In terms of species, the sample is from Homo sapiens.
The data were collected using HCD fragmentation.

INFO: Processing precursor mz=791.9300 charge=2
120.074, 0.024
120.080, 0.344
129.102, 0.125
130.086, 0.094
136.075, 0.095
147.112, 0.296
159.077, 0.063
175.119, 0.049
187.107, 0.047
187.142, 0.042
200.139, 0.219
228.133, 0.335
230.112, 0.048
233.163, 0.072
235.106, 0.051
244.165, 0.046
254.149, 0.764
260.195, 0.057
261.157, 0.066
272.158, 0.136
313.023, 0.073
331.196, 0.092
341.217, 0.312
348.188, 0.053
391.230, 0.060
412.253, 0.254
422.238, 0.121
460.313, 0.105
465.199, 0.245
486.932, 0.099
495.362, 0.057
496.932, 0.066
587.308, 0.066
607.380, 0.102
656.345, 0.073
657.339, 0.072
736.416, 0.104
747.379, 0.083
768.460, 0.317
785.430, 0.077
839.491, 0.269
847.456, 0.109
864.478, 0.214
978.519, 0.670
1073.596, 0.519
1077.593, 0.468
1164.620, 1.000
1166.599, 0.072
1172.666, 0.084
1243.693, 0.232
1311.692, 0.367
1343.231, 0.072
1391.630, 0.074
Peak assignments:
- 120.080: immonium F
- 129.102: y1-H2O
- 130.086: y1-NH3
- 147.112: y1
- 159.077: b2
- 187.107: SV internal
- 233.163: LF-CO internal
- 235.106: FS internal
- 244.165: a3
- 254.149: b3-H2O
- 260.195: y2
- 261.157: LF internal
- 272.158: b3
- 348.188: LFS internal
- 460.313: y4
- 587.308: b6-H2O
- 607.380: y5
- 656.345: y11++
- 736.416: y6
- 847.456: y7-NH3
- 864.478: y7
- 978.519: y8
- 1077.593: y9
- 1164.620: y10
- 1311.692: y11
First choice: GTLFSVNQEFSLIK
Certainty: very strong, 99%
Could also be: nothing close
Mass error: +3.3 ppm
Intensity explained: 57%
Measured neutral mass: 1581.845 Da
Probable second peptide in the scan: NILAVSFAPLVQPSK (2+, m/z 792.46): b2 228.133, y3 331.196, b3 341.217, b4 412.253, y7 768.460, y8 839.491, y10 1073.596, y11 1172.666, y12 1243.693